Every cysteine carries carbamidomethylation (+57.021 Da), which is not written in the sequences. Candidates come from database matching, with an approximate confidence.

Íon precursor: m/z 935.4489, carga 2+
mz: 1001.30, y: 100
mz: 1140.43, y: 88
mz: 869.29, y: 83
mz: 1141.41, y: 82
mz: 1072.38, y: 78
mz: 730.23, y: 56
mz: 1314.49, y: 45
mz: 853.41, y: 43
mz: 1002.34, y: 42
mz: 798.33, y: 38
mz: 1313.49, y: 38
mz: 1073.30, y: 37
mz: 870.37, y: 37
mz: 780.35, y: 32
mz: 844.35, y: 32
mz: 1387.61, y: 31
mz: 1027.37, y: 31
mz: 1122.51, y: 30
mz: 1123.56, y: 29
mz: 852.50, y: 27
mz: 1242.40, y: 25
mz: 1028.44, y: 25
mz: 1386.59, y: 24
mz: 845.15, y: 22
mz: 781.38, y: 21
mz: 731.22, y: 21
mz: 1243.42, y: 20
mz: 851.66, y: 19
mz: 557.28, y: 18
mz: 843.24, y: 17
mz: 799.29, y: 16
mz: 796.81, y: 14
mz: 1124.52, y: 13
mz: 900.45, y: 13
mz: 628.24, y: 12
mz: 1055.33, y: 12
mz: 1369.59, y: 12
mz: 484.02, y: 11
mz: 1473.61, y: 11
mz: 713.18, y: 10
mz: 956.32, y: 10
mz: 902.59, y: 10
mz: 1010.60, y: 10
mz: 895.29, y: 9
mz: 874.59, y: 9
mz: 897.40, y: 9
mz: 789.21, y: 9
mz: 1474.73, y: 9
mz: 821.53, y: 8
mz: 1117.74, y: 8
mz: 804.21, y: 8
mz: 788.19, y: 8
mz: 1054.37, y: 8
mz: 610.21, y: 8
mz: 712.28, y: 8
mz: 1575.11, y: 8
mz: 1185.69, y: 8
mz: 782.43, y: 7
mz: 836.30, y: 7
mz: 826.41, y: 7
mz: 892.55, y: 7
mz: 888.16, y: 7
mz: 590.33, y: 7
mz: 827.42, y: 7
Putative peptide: LNTDIAGLASAIDMSTNY - 99%
Modified residues: none | Formula: C79H128N20O30S | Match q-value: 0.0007 | Source protein: Apolipoprotein B-100 (APOB, P04114) | Protein's organism: Homo sapiens | Cleavage: one end was not made by the enzyme | Order not fixed by the main ion series: L1-I5, G7-L8, D13-M14, T16-Y18
Assignments: 484.02 (y4), 557.28 (b5), 610.21 (b6-H2O), 628.24 (b6), 712.28 (y6-H2O), 713.18 (y6-NH3), 730.23 (y6), 731.22 (y6 M+1), 780.35 (b8-H2O), 798.33 (b8), 799.29 (b8 M+1), 843.24 (y7), 869.29 (b9), 870.37 (b9 M+1), 956.32 (b10), 1001.30 (y9), 1002.34 (y9 M+1), 1027.37 (b11), 1028.44 (b11 M+1), 1054.37 (y10-H2O), 1055.33 (y10-NH3), 1072.38 (y10), 1073.30 (y10 M+1), 1122.51 (b12-H2O), 1140.43 (b12), 1242.40 (y12), 1243.42 (y12 M+1), 1313.49 (y13), 1369.59 (b14-NH3), 1386.59 (b14), 1473.61 (b15), 1474.73 (b15 M+1)

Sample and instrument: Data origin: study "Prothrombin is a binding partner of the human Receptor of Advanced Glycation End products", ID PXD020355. The sample was taken from Homo sapiens. Recorded for this sample: material: plasma; extract: pull-down eluate, SDS-PAGE gel band, trypsin and chymotrypsin in-gel digest; fraction: gel spot 60. The proteins underwent trypsin digestion. MS/MS on LTQ Orbitrap, fragmentation by CID. Expect fragment mass errors of up to 0.5 m/z.